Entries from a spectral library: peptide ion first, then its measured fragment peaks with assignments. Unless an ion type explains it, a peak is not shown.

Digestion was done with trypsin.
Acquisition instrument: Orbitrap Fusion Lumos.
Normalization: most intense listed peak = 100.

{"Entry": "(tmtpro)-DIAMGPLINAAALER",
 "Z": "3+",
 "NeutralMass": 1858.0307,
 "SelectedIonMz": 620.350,
 "mass": [175.12, 183.15, 211.14, 268.17, 304.16, 328.16, 417.24, 420.24, 488.28, 505.33, 533.32, 534.32, 559.32, 604.36, 630.36, 727.37, 735.40, 744.40, 792.42, 840.46, 857.48, 970.57, 974.56, 1002.56, 1067.62, 1124.64],
 "RelativeIntensity": [11.3, 12.9, 5.4, 7.5, 5.4, 4.7, 4.7, 17.7, 12.3, 9.3, 29.2, 4.3, 29.0, 75.1, 18.8, 9.7, 28.4, 76.8, 100.0, 5.9, 45.2, 12.7, 8.3, 17.6, 11.2, 9.2],
 "annotation": ["y1", "internal-PL-CO", "internal-PL", "internal-GPL", "y2", "internal-NAAA", "y3", "b1", "y4", "a2", "b2", "y10^2", "y5", "b3", "y6", "y7-NH3", "b4", "y7", "b5", "y8-NH3", "y8", "y9", "a7", "b7", "y10", "y11"]}
Estimated probability: 0.99